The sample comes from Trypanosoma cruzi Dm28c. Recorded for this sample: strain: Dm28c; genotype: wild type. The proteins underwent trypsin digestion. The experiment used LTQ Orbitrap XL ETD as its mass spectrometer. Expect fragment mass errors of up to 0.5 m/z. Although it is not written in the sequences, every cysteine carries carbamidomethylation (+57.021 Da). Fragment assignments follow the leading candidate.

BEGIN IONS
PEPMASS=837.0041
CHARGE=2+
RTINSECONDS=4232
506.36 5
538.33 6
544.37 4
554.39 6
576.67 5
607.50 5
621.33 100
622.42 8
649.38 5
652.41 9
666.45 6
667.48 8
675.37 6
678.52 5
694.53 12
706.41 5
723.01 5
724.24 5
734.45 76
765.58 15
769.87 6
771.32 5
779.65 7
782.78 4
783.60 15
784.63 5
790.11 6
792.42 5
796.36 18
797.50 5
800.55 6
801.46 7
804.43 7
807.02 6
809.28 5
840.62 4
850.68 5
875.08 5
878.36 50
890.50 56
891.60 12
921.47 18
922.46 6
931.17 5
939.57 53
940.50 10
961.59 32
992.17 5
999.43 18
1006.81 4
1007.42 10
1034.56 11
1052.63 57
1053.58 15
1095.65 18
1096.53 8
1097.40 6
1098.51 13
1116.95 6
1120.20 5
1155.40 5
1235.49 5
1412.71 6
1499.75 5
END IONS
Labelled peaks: 621.33 y5, 734.45 y6 +L, 890.50 y8 +GV, 961.59 y9 +A, 783.60 b8, 840.62 b9 +G, 939.57 b10 +V, 1052.63 b11 +L, 506.36 y4-H2O, 694.53 b7-H2O, 765.58 b8-H2O, 921.47 b10-H2O, 1034.56 b11-H2O, 622.42 y5 M+1, 784.63 b8 M+1, 891.60 y8 M+1, 922.46 b10-H2O M+1, 940.50 b10 M+1, 1053.58 b11 M+1
What it could be:
  VIVLSSLAGVLPSVYR (probable, 90%)
Bonds covered: 5 of 15; Measured neutral mass: 1671.994 Da; Residues the ladder does not order: V1-L7, P12-R16